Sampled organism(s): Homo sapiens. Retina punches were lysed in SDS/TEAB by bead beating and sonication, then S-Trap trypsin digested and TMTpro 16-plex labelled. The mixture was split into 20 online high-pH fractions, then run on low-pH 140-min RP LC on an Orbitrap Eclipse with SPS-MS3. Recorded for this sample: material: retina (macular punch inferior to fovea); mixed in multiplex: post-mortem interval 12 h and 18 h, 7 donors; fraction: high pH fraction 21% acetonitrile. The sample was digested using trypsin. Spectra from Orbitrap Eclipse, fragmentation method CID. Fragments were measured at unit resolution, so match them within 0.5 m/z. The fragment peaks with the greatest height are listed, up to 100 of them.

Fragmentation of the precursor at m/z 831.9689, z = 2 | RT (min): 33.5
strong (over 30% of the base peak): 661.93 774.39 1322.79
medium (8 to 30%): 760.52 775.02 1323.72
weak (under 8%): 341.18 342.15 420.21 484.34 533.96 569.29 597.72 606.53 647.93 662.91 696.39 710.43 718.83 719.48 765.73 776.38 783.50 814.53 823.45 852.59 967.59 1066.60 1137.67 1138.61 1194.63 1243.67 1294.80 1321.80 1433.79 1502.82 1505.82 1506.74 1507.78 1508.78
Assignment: (tmtpro)-DK(tmtpro)DVAGQPQP (confidence 99%)
Mods: a TMTpro tag on the N-terminus and a TMTpro tag on K2
Precursor error: -0.1 ppm
Bond coverage: 8 of 9
Protein: Large neutral amino acids transporter small subunit 2 (SLC7A8, Q9UHI5)
Measured neutral mass: 1661.923 Da
Order not fixed by the main ion series: K2-D3
Peak identities:
y3: 341.18
y7: 696.39
y9: 1243.67
b1: 420.21
b3: 967.59
b4: 1066.60
b5: 1137.67
b5++: 569.29
b6: 1194.63
b7: 1322.79
b7++: 661.93
b8++: 710.43
b9++: 774.39
b5 isotope: 1138.61
b7 isotope: 1323.72